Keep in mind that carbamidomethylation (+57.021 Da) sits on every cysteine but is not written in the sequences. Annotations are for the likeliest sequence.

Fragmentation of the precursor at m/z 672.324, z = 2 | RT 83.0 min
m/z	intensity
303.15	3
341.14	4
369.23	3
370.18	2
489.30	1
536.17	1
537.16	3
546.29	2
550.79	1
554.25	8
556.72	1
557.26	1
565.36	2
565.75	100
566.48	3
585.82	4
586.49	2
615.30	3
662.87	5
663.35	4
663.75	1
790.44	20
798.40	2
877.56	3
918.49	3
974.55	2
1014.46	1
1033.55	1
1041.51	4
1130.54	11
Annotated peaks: 303.15 is y3, 489.30 is y4, 546.29 is y5, 790.44 is y7, 918.49 is y8, 1130.54 is y10, 565.75 is y10++, 615.30 is y11++, 554.25 is b6, 798.40 is b8, 1041.51 is b10, 537.16 is b6-NH3, 663.35 is prec-H2O++
Call: GGVPDQPFGWGAR, 0.99
Modified residues: none | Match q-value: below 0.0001 | Protein match: Uncharacterized protein (AB1Y20_012749, A0AB34IIR4) | Protein's organism: Prymnesium parvum

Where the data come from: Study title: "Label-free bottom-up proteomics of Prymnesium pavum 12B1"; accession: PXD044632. Sample: Prymnesium parvum. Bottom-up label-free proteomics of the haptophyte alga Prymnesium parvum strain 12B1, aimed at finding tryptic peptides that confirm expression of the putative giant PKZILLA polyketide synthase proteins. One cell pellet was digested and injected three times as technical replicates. Enzyme: trypsin. For these measurements the instrument was Orbitrap Fusion and fragmentation was done by CID. Expect fragment mass errors of up to 0.5 m/z.